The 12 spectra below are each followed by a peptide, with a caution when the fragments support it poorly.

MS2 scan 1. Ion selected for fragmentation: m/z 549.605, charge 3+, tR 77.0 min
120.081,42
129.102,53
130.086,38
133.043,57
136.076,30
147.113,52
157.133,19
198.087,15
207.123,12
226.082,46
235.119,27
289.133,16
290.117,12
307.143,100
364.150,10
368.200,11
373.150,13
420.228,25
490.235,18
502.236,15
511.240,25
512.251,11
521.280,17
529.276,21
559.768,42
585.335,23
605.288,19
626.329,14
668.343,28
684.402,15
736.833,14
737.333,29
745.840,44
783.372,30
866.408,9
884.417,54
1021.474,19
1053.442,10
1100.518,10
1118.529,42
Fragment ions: y1 147.113, y2 307.143, y3 420.228, y4 521.280, y5 668.343, y6 783.372, y7 884.417, y8 1021.474, y8^2+ 511.240, y9 1118.529, y9^2+ 559.768, b5 529.276, b6 626.329, b9^2+ 490.235, y1-H2O 129.102, y1-NH3 130.086, y2-H2O 289.133, y2-NH3 290.117, y7-H2O 866.408, y8-H2O^2+ 502.236, y9-H2O 1100.518, b5-NH3 512.251, b11-H2O^2+ 605.288, a2 157.133, int. T(-h2o)N 198.087, int. PH-CO 207.123, int. PH 235.119, int. TDF 364.150, imm. F 120.081, imm. C(cam) 133.043
Ranking:
* ALT(-h2o)NFPHTDFTLC(cam)K, probability 85%
Modifications: dehydration on T3 and carbamidomethylation on C13 | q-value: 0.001 | Stretches of unproven order: A1-F5

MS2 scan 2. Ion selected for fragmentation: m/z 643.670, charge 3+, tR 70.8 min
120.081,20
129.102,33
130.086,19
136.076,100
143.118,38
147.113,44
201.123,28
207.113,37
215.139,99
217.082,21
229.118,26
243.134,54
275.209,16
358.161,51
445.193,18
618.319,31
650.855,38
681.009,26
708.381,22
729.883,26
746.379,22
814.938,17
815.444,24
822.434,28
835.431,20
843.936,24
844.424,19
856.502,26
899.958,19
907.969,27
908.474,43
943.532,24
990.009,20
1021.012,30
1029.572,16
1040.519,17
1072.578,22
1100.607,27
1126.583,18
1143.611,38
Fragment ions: y1 147.113, y7 856.502, y8 943.532, y9 1072.578, y10 1143.611, y13^2+ 729.883, y15^2+ 843.936, b2 243.134, b3 358.161, y1-H2O 129.102, y1-NH3 130.086, y10-NH3 1126.583, y15-NH3^2+ 835.431, a2 215.139, int. DL-CO 201.123, int. TD 217.082, int. DL 229.118, int. DLTD 445.193
Ranking:
* IEDLTDVAESPLRGDK(carb)K, probability 30%

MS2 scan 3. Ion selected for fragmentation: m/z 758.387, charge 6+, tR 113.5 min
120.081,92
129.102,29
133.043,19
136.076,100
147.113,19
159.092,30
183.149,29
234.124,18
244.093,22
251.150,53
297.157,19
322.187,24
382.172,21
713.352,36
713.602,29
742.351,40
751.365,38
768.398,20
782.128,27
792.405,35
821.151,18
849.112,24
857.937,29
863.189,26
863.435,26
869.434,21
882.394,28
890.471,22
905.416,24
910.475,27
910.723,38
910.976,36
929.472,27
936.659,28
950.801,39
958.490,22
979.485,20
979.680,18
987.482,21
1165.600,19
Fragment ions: y1 147.113, y6 751.365, y10 1165.600, y17^2+ 979.485, b2 251.150, b3 322.187, b6 742.351, b7 905.416, y1-H2O 129.102, y14-H2O^2+ 792.405, b4-H2O^2+ 234.124, imm. C(cam) 133.043, imm. Y 136.076
Ranking:
* LHAYEQYPITTVLQMVGRAC(cam)RPLQDEHAVAVLMC(cam)VAHHK at M+3, probability 60%

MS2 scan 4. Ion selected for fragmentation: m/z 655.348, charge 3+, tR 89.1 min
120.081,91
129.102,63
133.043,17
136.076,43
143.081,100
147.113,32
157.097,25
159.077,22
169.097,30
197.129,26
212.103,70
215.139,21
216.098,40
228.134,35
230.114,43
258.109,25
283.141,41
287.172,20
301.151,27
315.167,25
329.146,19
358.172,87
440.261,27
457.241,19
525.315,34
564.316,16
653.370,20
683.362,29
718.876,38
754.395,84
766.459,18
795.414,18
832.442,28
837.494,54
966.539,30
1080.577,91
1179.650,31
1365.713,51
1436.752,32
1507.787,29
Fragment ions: y1 147.113, y4 525.315, y5 653.370, y6 766.459, y7 837.494, y8 966.539, y9 1080.577, y10 1179.650, y12 1365.713, y12^2+ 683.362, y13 1436.752, y13^2+ 718.876, y14 1507.787, y14^2+ 754.395, y16^2+ 832.442, b1 143.081, b2 230.114, b3 301.151, b4 358.172, b5 457.241, y1-H2O 129.102, y15-NH3^2+ 795.414, b2-H2O 212.103, b3-H2O 283.141, int. GV 157.097, int. SA 159.077, int. SAG 216.098, int. AGV 228.134, int. AGE 258.109, int. SAGV 315.167, int. AAGE 329.146
Ranking:
* (carb)-VSAGVAAGEVNEALQHQIK, probability 90%
Modifications: carbamylation on the N-terminus | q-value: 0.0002 | Stretches of unproven order: G8-E9, H16-I18

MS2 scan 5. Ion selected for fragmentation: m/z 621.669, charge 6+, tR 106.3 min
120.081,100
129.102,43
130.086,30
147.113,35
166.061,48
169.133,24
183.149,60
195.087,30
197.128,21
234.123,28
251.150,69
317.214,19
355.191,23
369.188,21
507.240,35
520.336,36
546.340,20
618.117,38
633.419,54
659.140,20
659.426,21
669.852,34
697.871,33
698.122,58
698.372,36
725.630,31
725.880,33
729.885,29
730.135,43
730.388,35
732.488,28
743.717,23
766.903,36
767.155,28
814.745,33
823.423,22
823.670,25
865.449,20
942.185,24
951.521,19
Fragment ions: y1 147.113, b4 520.336, b5 633.419, b6 732.488, y1-H2O 129.102, y1-NH3 130.086, imm. F 120.081
Ranking:
* RHIILVPIAFVNEHIETLHELDIEYC(cam)HDVAK at M+1, probability 50%
* RHIILVPIAFVN(deam)EHIETLHELDIEYC(cam)HDVAK, probability 10%
* IHNAITVHMNKASPPFPLISNAQDLAQEVQTVLK, probability 5%

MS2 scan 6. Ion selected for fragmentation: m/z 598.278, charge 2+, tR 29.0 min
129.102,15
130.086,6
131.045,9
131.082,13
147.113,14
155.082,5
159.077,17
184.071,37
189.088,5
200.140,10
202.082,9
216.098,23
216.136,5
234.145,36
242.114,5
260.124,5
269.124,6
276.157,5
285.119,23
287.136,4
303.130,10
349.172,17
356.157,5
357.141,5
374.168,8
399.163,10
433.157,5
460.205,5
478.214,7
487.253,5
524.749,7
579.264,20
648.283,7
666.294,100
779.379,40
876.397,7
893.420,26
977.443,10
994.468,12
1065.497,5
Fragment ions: y1 147.113, y2 234.145, y3 349.172, y4 478.214, y5 579.264, y6 666.294, y7 779.379, y8 893.420, y9 994.468, y10 1065.497, b1 131.045, b2 202.082, b3 303.130, y1-H2O 129.102, y1-NH3 130.086, y2-H2O 216.136, y4-H2O 460.205, y6-H2O 648.283, y8-NH3 876.397, y9-NH3 977.443, y10-NH3^2+ 524.749, b2-H2O 184.071, b3-H2O 285.119, b4-H2O 399.163, int. ST 189.088, int. TN 216.098, int. ATN-H2O 269.124, int. ATN 287.136, int. STED 433.157
Ranking:
* (carb)-SATNISTEDSK, probability 90%
Modifications: carbamylation on the N-terminus | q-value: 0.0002 | Stretches of unproven order: none

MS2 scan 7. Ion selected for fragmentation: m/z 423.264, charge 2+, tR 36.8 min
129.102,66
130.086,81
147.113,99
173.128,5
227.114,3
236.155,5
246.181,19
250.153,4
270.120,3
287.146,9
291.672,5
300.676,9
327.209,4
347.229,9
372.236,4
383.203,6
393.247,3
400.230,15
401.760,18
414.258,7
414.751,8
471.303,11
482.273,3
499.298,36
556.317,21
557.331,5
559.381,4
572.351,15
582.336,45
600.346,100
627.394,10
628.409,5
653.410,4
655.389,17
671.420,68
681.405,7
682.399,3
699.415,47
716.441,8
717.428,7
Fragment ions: y1 147.113, y2 246.181, y3 347.229, y5 559.381, b2 287.146, b3 400.230, b4 499.298, b4^2+ 250.153, b5 600.346, b5^2+ 300.676, b6 699.415, y1-H2O 129.102, y1-NH3 130.086, b2-NH3 270.120, b3-NH3 383.203, b4-NH3 482.273, b5-H2O 582.336, b5-H2O^2+ 291.672, b6-H2O 681.405, a3 372.236, a4 471.303, a5 572.351, a6 671.420, precursor-H2O^2+ 414.258, precursor-NH3^2+ 414.751
Ranking:
* (carb)-SRLVTVK, probability 85%
Modifications: carbamylation on the N-terminus | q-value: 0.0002 | Stretches of unproven order: S1-R2

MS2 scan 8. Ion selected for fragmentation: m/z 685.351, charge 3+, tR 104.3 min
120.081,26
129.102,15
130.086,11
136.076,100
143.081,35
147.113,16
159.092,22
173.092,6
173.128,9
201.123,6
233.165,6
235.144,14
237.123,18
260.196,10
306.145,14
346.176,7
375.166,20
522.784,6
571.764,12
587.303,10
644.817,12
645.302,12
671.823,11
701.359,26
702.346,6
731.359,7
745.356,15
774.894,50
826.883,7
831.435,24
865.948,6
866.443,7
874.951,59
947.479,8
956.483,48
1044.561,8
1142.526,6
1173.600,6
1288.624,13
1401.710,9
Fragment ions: y1 147.113, y2 260.196, y8 1044.561, y8^2+ 522.784, y9 1173.600, y9^2+ 587.303, y10 1288.624, y10^2+ 644.817, y11 1401.710, y11^2+ 701.359, y12^2+ 774.894, y13^2+ 831.435, y14^2+ 874.951, y15^2+ 956.483, b1 143.081, b2 306.145, y1-H2O 129.102, y1-NH3 130.086, y14-H2O^2+ 865.948, y14-NH3^2+ 866.443, y15-H2O^2+ 947.479, b3-H2O 375.166, int. SL-CO 173.128, int. SL 201.123, imm. F 120.081, imm. Y 136.076
Ranking:
* (carb)-VYSLFLDEHRSEQFLK, probability 75%

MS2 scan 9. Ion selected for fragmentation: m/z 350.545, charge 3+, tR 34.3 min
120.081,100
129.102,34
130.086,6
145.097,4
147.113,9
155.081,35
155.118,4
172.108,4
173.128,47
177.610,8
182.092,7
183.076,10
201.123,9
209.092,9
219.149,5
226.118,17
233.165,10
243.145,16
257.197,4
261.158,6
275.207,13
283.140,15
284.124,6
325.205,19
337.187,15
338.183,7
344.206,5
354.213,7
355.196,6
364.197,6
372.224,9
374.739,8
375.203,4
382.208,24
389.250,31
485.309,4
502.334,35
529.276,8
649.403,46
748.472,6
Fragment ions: y1 147.113, y2 275.207, y3 389.250, y4 502.334, y5 649.403, y5^2+ 325.205, y6 748.472, y6^2+ 374.739, y1-H2O 129.102, y1-NH3 130.086, y2-H2O 257.197, y3-NH3 372.224, y4-NH3 485.309, b2-H2O 182.092, b2-NH3 183.076, b3-H2O 283.140, b3-NH3 284.124, b4-H2O 382.208, b5-H2O 529.276, a2 172.108, precursor-H2O^3+ 344.206, int. TV-CO 173.128, int. TV 201.123, int. FL-CO 233.165, int. NK 243.145, int. FL 261.158, int. FLN 375.203, imm. F 120.081
Ranking:
* QATVFLNKK at M+1, probability 99%
Modifications: none | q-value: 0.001 | Stretches of unproven order: Q1-T3

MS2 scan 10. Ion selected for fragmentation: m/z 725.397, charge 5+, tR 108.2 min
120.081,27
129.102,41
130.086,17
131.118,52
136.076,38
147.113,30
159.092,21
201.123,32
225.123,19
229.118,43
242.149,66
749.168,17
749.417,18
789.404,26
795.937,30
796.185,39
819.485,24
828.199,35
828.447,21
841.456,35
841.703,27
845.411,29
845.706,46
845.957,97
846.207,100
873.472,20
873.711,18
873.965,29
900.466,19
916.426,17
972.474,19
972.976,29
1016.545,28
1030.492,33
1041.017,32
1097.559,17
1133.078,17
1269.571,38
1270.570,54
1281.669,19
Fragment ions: y1 147.113, y7 819.485, b2 242.149, y1-H2O 129.102, y1-NH3 130.086, y18-NH3^2+ 1016.545, b2-NH3 225.123, b8-NH3 972.474, imm. F 120.081, imm. Y 136.076, imm. W 159.092
Ranking:
* LQAEWTLFVARSGLVRFPAEPAQYAHALTLHK at M+2, probability 60%

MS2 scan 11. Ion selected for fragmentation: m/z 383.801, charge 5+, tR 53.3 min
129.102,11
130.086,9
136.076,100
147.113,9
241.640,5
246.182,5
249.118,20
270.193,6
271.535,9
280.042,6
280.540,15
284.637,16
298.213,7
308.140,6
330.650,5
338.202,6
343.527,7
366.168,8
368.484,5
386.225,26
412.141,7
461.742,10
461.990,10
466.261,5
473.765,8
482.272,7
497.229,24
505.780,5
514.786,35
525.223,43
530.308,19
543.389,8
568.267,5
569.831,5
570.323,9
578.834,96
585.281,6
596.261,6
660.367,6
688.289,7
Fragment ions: y1 147.113, y5^2+ 338.202, y7^2+ 473.765, y8^2+ 530.308, y9^2+ 578.834, y9^3+ 386.225, y10^2+ 660.367, b5 596.261, y1-H2O 129.102, y1-NH3 130.086, y9-H2O^2+ 569.831, y9-NH3^2+ 570.323, a5 568.267, int. LR 270.193, int. PLRD 482.272, imm. Y 136.076
Ranking:
* (cam)-AC(cam)HGIYPLRDVC(cam)IRK, probability 25%
* AC(cam)H(cam)GIYPLRDVC(cam)IRK, probability 10%
Same sequence; the site is what is uncertain.

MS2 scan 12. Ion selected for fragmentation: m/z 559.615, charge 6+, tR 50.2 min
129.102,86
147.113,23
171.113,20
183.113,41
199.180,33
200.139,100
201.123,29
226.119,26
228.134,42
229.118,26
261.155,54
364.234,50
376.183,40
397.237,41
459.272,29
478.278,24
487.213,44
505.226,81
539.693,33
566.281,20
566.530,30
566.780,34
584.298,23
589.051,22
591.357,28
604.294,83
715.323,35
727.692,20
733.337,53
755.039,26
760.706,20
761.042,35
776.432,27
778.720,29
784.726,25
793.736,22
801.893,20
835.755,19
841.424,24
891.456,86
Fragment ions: y1 147.113, y2 261.155, y3 376.183, y4 505.226, y5 604.294, y6 733.337, b3 364.234, b4 478.278, b5 591.357, b20^3+ 760.706, b21^3+ 793.736, y1-H2O 129.102, y4-H2O 487.213, y6-H2O 715.323, b10-NH3^2+ 584.298, a2 199.180, int. VA 171.113, int. TV-H2O 183.113, int. NL-CO 200.139, int. TV 201.123, int. NL 228.134, int. VE 229.118, b20^3+ 13C 761.042
Ranking:
* LIHNLVNDQHTNSDHKPTNTVAAVEVEN(deam)NK, probability 75%
* LIHNLVNDQHTNSDHKPTNTVAAVEVENN(deam)K, probability 15%
Same sequence; the site is what is uncertain.

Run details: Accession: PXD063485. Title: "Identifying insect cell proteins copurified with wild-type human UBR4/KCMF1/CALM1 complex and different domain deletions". The sample under study is from Trichoplusia ni. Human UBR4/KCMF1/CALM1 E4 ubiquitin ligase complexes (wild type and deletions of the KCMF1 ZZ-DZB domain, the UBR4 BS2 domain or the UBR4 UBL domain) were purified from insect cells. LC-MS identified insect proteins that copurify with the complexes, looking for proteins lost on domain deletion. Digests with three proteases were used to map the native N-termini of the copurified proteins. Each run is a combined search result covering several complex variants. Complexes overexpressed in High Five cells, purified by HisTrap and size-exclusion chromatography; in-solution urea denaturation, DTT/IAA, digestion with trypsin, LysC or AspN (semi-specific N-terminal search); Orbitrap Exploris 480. Recorded for this sample: strain: High Five cells; material: purified recombinant human UBR4/KCMF1/CALM1 complex with copurified insect proteins; extract: HisTrap affinity and size-exclusion purification. enzyme=trypsin. Mass spectrometer: Orbitrap Exploris 480. Fragmentation method: HCD.